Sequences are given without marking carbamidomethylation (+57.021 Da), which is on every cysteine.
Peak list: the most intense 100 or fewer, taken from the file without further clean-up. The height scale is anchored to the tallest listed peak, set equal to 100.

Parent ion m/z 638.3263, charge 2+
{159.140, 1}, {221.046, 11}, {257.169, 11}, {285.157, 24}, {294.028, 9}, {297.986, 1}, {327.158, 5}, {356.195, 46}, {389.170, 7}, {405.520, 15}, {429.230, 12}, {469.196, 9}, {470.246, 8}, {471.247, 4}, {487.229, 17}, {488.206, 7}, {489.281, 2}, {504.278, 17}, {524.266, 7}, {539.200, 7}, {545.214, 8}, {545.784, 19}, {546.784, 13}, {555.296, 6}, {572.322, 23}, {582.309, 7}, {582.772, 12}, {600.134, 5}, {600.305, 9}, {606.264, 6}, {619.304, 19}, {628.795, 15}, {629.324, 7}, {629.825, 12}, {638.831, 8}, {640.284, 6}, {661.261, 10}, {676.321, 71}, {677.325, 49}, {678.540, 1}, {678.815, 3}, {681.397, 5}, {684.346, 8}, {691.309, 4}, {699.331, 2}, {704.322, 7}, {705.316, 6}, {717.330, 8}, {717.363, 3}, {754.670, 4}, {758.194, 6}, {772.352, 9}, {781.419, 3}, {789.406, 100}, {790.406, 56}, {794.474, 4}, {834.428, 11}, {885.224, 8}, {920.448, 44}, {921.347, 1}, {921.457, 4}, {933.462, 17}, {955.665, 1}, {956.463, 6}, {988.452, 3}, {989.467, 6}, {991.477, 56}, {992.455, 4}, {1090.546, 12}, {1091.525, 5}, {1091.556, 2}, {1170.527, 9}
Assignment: GQVAMLGDELSR [secure, 99%]
Formula: C52H90N16O19S | Theoretical neutral mass: 1274.6289 Da | From protein: Uncharacterized protein (CHLRE_18g749797v5, A0A2K3CNK3) | Position in protein: 281-292
Assignments: 285.157 b3, 356.195 b4, 487.229 b5, 504.278 y4, 545.784 y10^2, 572.322 a6, 582.309 b6-H2O, 600.305 b6, 619.304 y5, 629.324 precursor-H2O^2, 676.321 y6, 677.325 y6 13C, 772.352 b8, 789.406 y7, 790.406 y7 13C, 920.448 y8, 921.457 y8 13C, 991.477 y9, 1090.546 y10, 1091.556 y10 13C

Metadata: The sample is from Chlamydomonas reinhardtii. The study asks how mitochondrial complex I, including the ferredoxin bridge and carbonic anhydrase domain, is assembled in Chlamydomonas reinhardtii, focusing on the assembly factor NDUFAF3. Mitochondria from a strain with C-terminally 3xFLAG-tagged NDUFAF3 were used for anti-FLAG immunoprecipitations, compared with wild-type mitochondria. Protein G immunoprecipitations with or without TYKY antibodies were also run, and interacting proteins were identified by mass spectrometry. Sample details: material: purified mitochondria; extract: immunoprecipitation eluate. The peptides result from digestion with trypsin. For these measurements the instrument was Q Exactive.